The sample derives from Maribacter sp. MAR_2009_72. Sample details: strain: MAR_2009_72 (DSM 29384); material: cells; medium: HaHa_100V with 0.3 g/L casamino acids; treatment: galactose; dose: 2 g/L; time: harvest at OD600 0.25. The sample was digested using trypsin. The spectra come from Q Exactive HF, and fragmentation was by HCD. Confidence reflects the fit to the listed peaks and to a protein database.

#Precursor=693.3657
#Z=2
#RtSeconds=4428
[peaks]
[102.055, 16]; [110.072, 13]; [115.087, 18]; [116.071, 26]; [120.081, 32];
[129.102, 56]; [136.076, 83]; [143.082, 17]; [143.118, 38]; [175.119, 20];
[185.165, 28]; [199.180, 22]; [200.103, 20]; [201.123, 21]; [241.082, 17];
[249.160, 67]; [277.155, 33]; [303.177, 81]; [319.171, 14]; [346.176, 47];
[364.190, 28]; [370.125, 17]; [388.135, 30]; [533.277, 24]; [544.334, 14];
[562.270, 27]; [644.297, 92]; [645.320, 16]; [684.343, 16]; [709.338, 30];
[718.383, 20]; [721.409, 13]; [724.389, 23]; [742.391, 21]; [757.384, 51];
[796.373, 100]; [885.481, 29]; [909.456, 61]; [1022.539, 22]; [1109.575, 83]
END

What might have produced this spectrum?
IYSLLSFGWSGR
Estimated probability: 99%
Other candidates: -

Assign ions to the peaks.
175.12 y1+
319.17 y3+
562.27 y5+
709.34 y6+
796.37 y7+
909.46 y8+
1022.54 y9+
1109.58 y10+
277.16 b2+
364.19 b3+
346.18 b3-H2O+
249.16 a2+
201.12 int. SL
120.08 immonium F
136.08 immonium Y

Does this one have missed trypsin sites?
No.

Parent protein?
Prokaryotic molybdopterin-containing oxidoreductase family, membrane subunit (SAMN05192540_1744, A0A1H4MTF1, Maribacter dokdonensis), residues 202 to 213 (shared; other genes: 1).

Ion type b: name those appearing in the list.
b2 and b3.

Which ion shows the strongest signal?
The ion observed at m/z 796.373 is y7+. It represents the last 7 residues (SFGWSGR), charge 1+.